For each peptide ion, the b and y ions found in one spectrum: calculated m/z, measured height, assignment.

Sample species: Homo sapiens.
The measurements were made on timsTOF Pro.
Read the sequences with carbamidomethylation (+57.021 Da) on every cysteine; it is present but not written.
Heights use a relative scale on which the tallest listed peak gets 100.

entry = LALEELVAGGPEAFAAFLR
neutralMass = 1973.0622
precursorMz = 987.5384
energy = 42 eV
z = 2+
m/z 506.31, abundance 43, ann y4
m/z 556.30, abundance 100, ann b5
m/z 669.38, abundance 67, ann b6
m/z 768.45, abundance 54, ann b7
m/z 839.49, abundance 46, ann b8
m/z 896.51, abundance 61, ann b9
m/z 953.53, abundance 37, ann b10
m/z 1021.55, abundance 45, ann y9
m/z 1078.57, abundance 46, ann y10
m/z 1135.59, abundance 84, ann y11
m/z 1179.63, abundance 7, ann b12
m/z 1206.63, abundance 15, ann y12
m/z 1250.66, abundance 15, ann b13
m/z 1305.69, abundance 46, ann y13
END

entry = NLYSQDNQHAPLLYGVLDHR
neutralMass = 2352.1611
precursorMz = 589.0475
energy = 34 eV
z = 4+
m/z 312.18, abundance 100, ann y2
m/z 427.20, abundance 41, ann y3
m/z 540.29, abundance 54, ann y4
m/z 696.38, abundance 69, ann y6
m/z 829.40, abundance 87, ann b14^2
m/z 859.44, abundance 44, ann y7
m/z 972.53, abundance 46, ann y8
END

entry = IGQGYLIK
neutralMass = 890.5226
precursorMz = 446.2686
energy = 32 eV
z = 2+
m/z 260.20, abundance 85, ann y2
m/z 356.19, abundance 94, ann b4
m/z 373.28, abundance 76, ann y3
m/z 519.26, abundance 93, ann b5
m/z 536.34, abundance 60, ann y4
m/z 593.37, abundance 92, ann y5
m/z 632.34, abundance 39, ann b6
m/z 721.42, abundance 43, ann y6
m/z 778.45, abundance 100, ann y7
END

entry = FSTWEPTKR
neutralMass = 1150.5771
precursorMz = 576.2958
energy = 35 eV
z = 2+
m/z 235.11, abundance 100, ann b2
m/z 501.31, abundance 96, ann y4
m/z 630.36, abundance 72, ann y5
m/z 816.44, abundance 66, ann y6
m/z 917.48, abundance 93, ann y7
m/z 1004.52, abundance 62, ann y8
END

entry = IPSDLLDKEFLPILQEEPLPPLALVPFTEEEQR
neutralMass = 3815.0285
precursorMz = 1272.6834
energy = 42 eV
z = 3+
m/z 754.40, abundance 40, ann b7
m/z 813.43, abundance 83, ann y14^2
m/z 918.50, abundance 61, ann y16^2
m/z 991.03, abundance 100, ann b17^2
m/z 1035.47, abundance 23, ann y8
m/z 1039.56, abundance 67, ann b18^2
m/z 1096.10, abundance 68, ann b19^2
m/z 1158.60, abundance 28, ann b10
m/z 1168.11, abundance 56, ann y20^2
m/z 1247.63, abundance 33, ann y10
m/z 1271.69, abundance 54, ann b11
m/z 1391.29, abundance 51, ann b25^2
END

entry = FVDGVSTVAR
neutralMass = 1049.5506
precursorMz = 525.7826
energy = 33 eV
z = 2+
m/z 247.14, abundance 48, ann b2
m/z 362.17, abundance 31, ann b3
m/z 419.19, abundance 79, ann b4
m/z 533.30, abundance 66, ann y5
m/z 689.39, abundance 66, ann y7
m/z 804.42, abundance 100, ann y8
m/z 805.41, abundance 79, ann b8
m/z 903.49, abundance 30, ann y9
END

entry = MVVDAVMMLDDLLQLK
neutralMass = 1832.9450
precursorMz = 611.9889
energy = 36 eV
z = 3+
m/z 388.26, abundance 57, ann y3
m/z 501.34, abundance 100, ann y4
m/z 516.25, abundance 81, ann b5
m/z 615.32, abundance 69, ann b6
m/z 729.45, abundance 90, ann y6
m/z 746.36, abundance 34, ann b7
m/z 844.48, abundance 66, ann y7
m/z 957.56, abundance 62, ann y8
m/z 1219.64, abundance 17, ann y10
END

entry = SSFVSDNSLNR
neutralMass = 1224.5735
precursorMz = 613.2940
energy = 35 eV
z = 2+
m/z 603.32, abundance 100, ann y5
m/z 718.35, abundance 64, ann y6
m/z 805.38, abundance 73, ann y7
m/z 904.45, abundance 79, ann y8
m/z 1051.52, abundance 35, ann y9
END

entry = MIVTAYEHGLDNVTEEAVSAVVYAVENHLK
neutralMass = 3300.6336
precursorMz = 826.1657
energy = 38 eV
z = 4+
m/z 245.13, abundance 72, ann b2
m/z 344.20, abundance 50, ann b3
m/z 445.25, abundance 60, ann b4
m/z 615.79, abundance 83, ann b11^2
m/z 640.34, abundance 50, ann y5
m/z 665.36, abundance 100, ann y12^2
m/z 810.45, abundance 45, ann y7
m/z 814.94, abundance 90, ann y15^2
m/z 879.46, abundance 68, ann y16^2
m/z 937.44, abundance 45, ann b17^2
m/z 945.45, abundance 40, ann b8
m/z 973.51, abundance 20, ann y8
m/z 979.52, abundance 55, ann y18^2
m/z 1072.58, abundance 65, ann y9
m/z 1115.54, abundance 65, ann b21^2
m/z 1242.68, abundance 26, ann y11
END

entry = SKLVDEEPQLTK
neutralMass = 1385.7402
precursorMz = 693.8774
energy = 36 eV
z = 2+
m/z 329.22, abundance 71, ann b3
m/z 428.29, abundance 100, ann b4
m/z 586.36, abundance 8, ann y5
m/z 715.40, abundance 32, ann y6
m/z 801.40, abundance 92, ann b7
m/z 844.44, abundance 54, ann y7
m/z 959.47, abundance 40, ann y8
m/z 1058.54, abundance 68, ann y9
m/z 1171.62, abundance 50, ann y10
END

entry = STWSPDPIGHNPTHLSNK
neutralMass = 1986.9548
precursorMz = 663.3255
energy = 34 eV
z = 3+
m/z 348.19, abundance 59, ann y3
m/z 398.72, abundance 43, ann y7^2
m/z 461.27, abundance 30, ann y4
m/z 598.33, abundance 58, ann y5
m/z 609.32, abundance 39, ann y11^2
m/z 657.85, abundance 50, ann y12^2
m/z 699.38, abundance 14, ann y6
m/z 763.89, abundance 100, ann y14^2
m/z 764.35, abundance 38, ann b14^2
m/z 796.43, abundance 65, ann y7
m/z 807.41, abundance 61, ann y15^2
m/z 900.44, abundance 54, ann y16^2
m/z 910.47, abundance 33, ann y8
m/z 1047.53, abundance 23, ann y9
m/z 1104.55, abundance 21, ann y10
END

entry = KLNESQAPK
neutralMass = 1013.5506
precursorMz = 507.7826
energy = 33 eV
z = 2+
m/z 244.17, abundance 48, ann y2
m/z 315.20, abundance 43, ann y3
m/z 356.23, abundance 28, ann b3
m/z 443.26, abundance 74, ann y4
m/z 485.27, abundance 38, ann b4
m/z 530.29, abundance 100, ann y5
m/z 572.30, abundance 57, ann b5
m/z 659.34, abundance 74, ann y6
m/z 700.36, abundance 57, ann b6
m/z 771.40, abundance 57, ann b7
m/z 773.38, abundance 65, ann y7
m/z 886.46, abundance 58, ann y8
END

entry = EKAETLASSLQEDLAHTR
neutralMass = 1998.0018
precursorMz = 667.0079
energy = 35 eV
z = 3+
m/z 276.17, abundance 77, ann y2
m/z 329.18, abundance 60, ann b3
m/z 413.23, abundance 100, ann y3
m/z 484.26, abundance 54, ann y4
m/z 541.78, abundance 57, ann y9^2
m/z 585.30, abundance 70, ann y10^2
m/z 597.35, abundance 46, ann y5
m/z 672.36, abundance 44, ann b6
m/z 712.37, abundance 77, ann y6
m/z 743.39, abundance 52, ann b7
m/z 830.43, abundance 66, ann b8
m/z 841.42, abundance 74, ann y7
m/z 871.44, abundance 58, ann y16^2
m/z 917.46, abundance 71, ann b9
m/z 969.47, abundance 61, ann y8
m/z 1169.59, abundance 43, ann y10
END